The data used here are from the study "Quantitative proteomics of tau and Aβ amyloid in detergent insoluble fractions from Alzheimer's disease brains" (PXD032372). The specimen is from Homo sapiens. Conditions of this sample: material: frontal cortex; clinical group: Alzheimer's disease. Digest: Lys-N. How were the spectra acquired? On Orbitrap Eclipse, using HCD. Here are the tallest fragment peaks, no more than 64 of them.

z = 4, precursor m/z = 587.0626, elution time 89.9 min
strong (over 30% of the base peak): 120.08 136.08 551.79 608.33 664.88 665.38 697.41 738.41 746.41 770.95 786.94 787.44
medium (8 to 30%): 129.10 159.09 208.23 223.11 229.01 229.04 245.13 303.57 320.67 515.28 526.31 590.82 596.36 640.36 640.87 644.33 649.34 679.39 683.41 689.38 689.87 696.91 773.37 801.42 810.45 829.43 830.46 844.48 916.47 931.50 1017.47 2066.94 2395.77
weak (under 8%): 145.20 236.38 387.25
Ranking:
* KAVTDEEPFLIFANRYYLR | high, 90%
PTMs: none; Formula: C110H165N27O30; Monoisotopic mass: 2344.2216 Da; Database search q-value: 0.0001; Protein's organism: Homo sapiens; Measured neutral mass: 2344.221 Da
Peak labels: 120.08 imm. F, 136.08 imm. Y, 245.13 int PF, 515.28 b(5), 551.79 y(8)(2+), 608.33 y(9)(2+), 644.33 b(6), 649.34 y(15)(3+), 664.88 y(10)(2+), 665.38 y(10)(2+) 13C, 738.41 y(11)(2+), 773.37 b(7), 786.94 y(12)(2+), 787.44 y(12)(2+) 13C